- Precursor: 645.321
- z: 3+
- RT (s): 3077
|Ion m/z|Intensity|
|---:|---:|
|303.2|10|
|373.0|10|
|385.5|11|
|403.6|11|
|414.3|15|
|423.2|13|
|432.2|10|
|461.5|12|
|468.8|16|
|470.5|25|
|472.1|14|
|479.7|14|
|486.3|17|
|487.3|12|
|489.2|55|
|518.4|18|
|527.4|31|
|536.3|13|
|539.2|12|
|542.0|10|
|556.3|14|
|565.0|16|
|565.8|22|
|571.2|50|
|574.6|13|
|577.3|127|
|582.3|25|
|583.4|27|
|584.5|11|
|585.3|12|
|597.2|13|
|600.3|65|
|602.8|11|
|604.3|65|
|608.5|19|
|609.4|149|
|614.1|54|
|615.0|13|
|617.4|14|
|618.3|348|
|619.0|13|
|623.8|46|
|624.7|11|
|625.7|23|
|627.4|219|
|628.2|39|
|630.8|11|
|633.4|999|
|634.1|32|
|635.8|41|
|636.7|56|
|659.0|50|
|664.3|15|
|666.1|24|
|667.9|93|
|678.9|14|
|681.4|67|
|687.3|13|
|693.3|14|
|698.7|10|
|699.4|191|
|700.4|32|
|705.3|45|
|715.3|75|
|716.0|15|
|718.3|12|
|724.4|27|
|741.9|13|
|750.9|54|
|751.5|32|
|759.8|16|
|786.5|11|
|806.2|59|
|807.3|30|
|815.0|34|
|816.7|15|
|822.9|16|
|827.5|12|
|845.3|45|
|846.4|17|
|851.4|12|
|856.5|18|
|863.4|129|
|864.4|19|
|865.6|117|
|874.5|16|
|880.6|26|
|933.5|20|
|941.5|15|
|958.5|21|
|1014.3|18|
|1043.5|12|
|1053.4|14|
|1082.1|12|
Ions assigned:
m/z 489.2: y4
m/z 527.4: b11-H2O²⁺
m/z 582.3: b6-H2O
m/z 600.3: b6
m/z 604.3: y5
m/z 609.4: y12-H2O²⁺
m/z 618.3: y12²⁺
m/z 667.9: y13²⁺
m/z 681.4: b7-H2O
m/z 699.4: b7
m/z 700.4: b7 isotope
m/z 705.3: y6
m/z 724.4: y14²⁺
m/z 845.3: y8-H2O
m/z 846.4: y8-H2O isotope
m/z 863.4: y8
m/z 864.4: y8 isotope
m/z 865.6: y17-H2O²⁺
m/z 880.6: b18²⁺
m/z 958.5: b10
Likeliest peptide: GETQALVSATLGTTDDAQR (0.99)
Modifications: none
Formula: C78H132N24O33
Theoretical neutral mass: 1932.9389 Da
Intensity explained: 36%
Cleavages seen: 9 of 18
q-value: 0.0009
Order taken from the database: G1-A5, S8-T10, G12-T13, D16-Q18

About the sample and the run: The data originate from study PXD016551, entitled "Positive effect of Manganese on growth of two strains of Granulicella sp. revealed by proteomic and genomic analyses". The sample was sourced from Granulicella sp. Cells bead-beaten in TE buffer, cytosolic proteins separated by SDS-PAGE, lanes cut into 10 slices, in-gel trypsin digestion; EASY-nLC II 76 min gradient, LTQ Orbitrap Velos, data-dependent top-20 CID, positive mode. Sample conditions: strain: WH15; genome: CP042596; material: cells (cytosolic protein extract); time: day 4 of growth; medium: PSYL5 medium. Proteolysis: trypsin. Fragmentation was carried out by CID, with LTQ Orbitrap Velos as the instrument. MS2 resolution: low (0.5 m/z tolerance).